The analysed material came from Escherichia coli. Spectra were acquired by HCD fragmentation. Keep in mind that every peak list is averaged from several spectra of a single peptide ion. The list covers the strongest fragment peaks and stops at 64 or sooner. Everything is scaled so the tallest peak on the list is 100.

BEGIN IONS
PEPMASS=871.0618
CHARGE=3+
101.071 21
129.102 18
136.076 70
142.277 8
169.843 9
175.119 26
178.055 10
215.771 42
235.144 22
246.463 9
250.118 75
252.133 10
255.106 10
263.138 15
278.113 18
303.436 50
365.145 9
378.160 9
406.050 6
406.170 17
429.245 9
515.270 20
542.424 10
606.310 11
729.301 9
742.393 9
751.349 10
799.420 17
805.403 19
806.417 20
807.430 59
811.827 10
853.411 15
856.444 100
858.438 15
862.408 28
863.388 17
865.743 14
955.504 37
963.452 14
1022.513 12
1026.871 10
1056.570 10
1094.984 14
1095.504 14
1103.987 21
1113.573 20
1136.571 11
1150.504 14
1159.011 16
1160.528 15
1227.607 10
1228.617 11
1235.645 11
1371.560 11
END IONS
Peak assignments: Imm-Q = 101.071, Imm-Y = 136.076, y1 = 175.119, a2 = 250.118, b2 = 278.113, internal-SYN = 365.145, b3 = 406.170, y4 = 515.270, y6 = 742.393, y7 = 799.420, y8 = 856.444, y9 = 955.504, y10 = 1056.570, y21-NH3(2+) = 1094.984, y21-NH3(2+) 13C = 1095.504, y11 = 1113.573, y22-NH3(2+) = 1159.011, y12 = 1227.607, y12 13C = 1228.617
Top hit: NYQGGDSHQFSYNGTVGGNLGPWR (confidence 0.90)
PTMs: none
Chemical formula: C114H159N35O37
Monoisotopic mass: 2610.1636 Da
Bonds covered: 11 of 23
Residues the ladder does not order: N1-Y2, G4-Y12, N19-L20, G21-W23